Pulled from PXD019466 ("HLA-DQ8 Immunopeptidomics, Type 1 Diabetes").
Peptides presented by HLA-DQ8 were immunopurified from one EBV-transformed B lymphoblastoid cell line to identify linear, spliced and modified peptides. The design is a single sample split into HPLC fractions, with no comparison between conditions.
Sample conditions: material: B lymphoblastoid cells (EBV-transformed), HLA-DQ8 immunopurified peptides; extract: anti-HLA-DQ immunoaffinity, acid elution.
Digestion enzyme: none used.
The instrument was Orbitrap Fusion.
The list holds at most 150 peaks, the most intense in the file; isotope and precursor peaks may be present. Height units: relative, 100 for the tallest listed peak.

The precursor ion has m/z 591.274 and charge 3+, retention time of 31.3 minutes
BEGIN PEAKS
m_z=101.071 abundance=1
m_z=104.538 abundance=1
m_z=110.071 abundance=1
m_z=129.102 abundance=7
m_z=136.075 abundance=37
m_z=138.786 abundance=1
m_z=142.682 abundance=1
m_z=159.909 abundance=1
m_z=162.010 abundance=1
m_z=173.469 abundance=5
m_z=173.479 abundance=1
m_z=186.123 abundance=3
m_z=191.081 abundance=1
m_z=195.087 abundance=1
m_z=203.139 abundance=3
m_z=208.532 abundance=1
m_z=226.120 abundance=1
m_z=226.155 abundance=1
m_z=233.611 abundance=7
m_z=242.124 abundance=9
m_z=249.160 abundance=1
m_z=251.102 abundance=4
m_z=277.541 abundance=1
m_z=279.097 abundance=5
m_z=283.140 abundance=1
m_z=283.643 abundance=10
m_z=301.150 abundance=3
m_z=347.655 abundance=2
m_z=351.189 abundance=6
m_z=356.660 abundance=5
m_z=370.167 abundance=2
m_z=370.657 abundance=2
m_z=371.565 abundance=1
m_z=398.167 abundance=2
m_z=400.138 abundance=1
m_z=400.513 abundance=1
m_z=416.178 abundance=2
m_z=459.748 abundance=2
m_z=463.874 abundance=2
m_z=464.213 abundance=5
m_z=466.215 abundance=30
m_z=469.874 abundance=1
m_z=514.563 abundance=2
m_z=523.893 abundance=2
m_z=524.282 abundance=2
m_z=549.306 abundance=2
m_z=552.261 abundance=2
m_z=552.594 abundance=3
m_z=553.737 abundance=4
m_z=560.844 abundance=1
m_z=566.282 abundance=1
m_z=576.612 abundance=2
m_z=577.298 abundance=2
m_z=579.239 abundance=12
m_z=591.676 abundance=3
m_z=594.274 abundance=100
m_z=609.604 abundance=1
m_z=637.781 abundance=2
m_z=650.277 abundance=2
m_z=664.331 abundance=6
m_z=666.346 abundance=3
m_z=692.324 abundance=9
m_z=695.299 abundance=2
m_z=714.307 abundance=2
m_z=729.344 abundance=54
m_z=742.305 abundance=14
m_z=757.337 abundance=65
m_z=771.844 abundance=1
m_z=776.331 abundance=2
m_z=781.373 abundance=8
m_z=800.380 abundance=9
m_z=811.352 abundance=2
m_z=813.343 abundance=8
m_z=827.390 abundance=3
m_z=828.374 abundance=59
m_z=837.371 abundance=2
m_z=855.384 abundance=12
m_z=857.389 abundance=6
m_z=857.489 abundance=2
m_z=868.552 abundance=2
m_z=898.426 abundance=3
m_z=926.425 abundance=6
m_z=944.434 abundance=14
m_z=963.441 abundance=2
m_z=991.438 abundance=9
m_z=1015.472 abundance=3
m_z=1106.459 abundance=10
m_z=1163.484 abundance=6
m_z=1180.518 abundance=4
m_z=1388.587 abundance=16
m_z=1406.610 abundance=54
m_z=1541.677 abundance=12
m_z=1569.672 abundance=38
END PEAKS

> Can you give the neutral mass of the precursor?
The neutral mass is 1770.800 Da, from (m/z − 1.00728) × 3.

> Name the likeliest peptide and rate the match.
RGHDQYAYDGKDYIA, probability 0.99

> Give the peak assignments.
- 203.139: y2
- 666.346: y6
- 781.373: y7
- 944.434: y8
- 1015.472: y9
- 351.189: b3
- 466.215: b4
- 233.611: b4 2+
- 594.274: b5
- 757.337: b6
- 828.374: b7
- 991.438: b8
- 1106.459: b9
- 553.737: b9 2+
- 1163.484: b10
- 1406.610: b12
- 1569.672: b13
- 926.425: y8-H2O
- 464.213: y8-NH3 2+
- 370.167: b6-H2O 2+
- 370.657: b6-NH3 2+
- 811.352: b7-NH3
- 637.781: b11-NH3 2+
- 1388.587: b12-H2O
- 695.299: b12-NH3 2+
- 776.331: b13-H2O 2+
- 566.282: a5
- 729.344: a6
- 800.380: a7
- 963.441: a8
- 1541.677: a13
- 186.123: internal GK
- 195.087: internal GH
- 251.102: internal YD-CO
- 279.097: internal YD
- 301.150: internal DGK
- 416.178: internal DGKD
- 101.071: imm(Q)
- 110.071: imm(H)
- 136.075: imm(Y)